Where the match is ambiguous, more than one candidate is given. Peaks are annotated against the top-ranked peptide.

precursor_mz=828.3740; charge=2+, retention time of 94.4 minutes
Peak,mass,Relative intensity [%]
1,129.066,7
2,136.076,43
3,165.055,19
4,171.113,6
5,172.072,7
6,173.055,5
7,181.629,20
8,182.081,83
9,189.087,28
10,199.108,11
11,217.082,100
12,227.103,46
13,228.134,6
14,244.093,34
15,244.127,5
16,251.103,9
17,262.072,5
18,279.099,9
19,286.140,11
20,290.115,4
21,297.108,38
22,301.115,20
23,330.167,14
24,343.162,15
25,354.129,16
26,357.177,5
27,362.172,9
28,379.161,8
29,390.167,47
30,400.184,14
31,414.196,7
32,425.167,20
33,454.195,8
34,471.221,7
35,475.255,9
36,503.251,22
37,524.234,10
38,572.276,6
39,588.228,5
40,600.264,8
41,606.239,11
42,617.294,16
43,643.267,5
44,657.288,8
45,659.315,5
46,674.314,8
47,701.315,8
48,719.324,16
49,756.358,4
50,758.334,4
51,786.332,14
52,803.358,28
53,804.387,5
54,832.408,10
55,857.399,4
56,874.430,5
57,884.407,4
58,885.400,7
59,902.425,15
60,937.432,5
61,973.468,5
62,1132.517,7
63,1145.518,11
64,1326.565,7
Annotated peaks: internal AG = 129.066; imm Y = 136.076; internal VA = 171.113; internal NG = 172.072; internal GD = 173.055; y1 = 182.081; a2 = 189.087; internal PE-CO = 199.108; b2 = 217.082; internal PE = 227.103; internal LN = 228.134; internal AGD = 244.093; y2-H2O = 279.099; internal GEV = 286.140; y2 = 297.108; internal NGE = 301.115; b3 = 330.167; internal VAGD = 343.162; y3 = 354.129; internal GEVA = 357.177; internal PEY = 390.167; internal NGEV = 400.184; internal LNGE = 414.196; y4 = 425.167; internal IPEY = 503.251; y5 = 524.234; internal PEYLN = 617.294; internal PEYLNG = 674.314; b6-H2O = 701.315; b6 = 719.324; b7 = 832.408; y9 = 937.432; b10 = 1132.517
Suggested sequence: SEIPEYLNGEVAGDY, probability 99%
Modifications: none
Chemical formula: C73H106N16O28
Monoisotopic mass: 1654.7362 Da
Share of listed intensity explained: 72%
Bond coverage: 9 of 14
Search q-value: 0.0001
Cleavage: one end was not made by the enzyme

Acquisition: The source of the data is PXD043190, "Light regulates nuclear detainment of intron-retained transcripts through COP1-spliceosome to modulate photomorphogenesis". Biological source: Arabidopsis thaliana. Recorded for this sample: genotype: DCS1 overexpression (YFP tag); treatment: immunoprecipitation bait DCS1 (YFP tag). Proteins were cut into peptides with trypsin. Which instrument and fragmentation? Orbitrap Fusion and HCD.